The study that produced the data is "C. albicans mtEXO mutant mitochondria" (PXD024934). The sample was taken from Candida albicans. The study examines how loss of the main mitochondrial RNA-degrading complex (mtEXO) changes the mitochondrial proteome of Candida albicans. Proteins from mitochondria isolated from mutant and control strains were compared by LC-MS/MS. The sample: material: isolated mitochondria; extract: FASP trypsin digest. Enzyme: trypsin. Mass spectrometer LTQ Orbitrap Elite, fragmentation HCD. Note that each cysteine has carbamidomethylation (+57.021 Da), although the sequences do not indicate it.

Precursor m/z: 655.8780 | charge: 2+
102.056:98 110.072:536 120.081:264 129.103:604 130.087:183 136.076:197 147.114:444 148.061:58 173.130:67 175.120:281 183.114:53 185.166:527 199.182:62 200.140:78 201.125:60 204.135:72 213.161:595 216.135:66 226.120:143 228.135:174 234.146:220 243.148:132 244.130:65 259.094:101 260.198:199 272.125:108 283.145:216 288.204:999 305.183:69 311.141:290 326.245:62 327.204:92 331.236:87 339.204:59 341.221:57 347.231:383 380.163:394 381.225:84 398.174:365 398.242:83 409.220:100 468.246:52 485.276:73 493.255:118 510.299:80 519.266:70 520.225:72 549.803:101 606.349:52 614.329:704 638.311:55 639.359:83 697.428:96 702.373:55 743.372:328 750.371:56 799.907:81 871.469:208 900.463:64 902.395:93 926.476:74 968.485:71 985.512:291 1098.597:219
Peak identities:
102.056  imm(E)
175.120  y1
185.166  a2
213.161  b2
288.204  y2
326.245  b3
341.221  LLN internal
485.276  LNKE internal
493.255  y8 2+
549.803  y9 2+
606.349  y10 2+
614.329  y5
697.428  b6
743.372  y6
871.469  y7
968.485  y8-NH3
985.512  y8
1098.597  y9
Proposed sequence: VLLNKEPNDIR
Estimated confidence: 0.99
Could also be: none in contention
Mods: none | Chemical formula: C57H99N17O18 | Monoisotopic mass: 1309.7354 Da | Precursor mass error: +4.6 ppm | Explained intensity: 41% | Cleavages seen: 8 of 10 | From protein: Uncharacterized protein (CAALFM_C200400CA, A0A1D8PG37) | Location: 226-236 | Protein's organism: Candida albicans | Observed mass: 1309.741 Da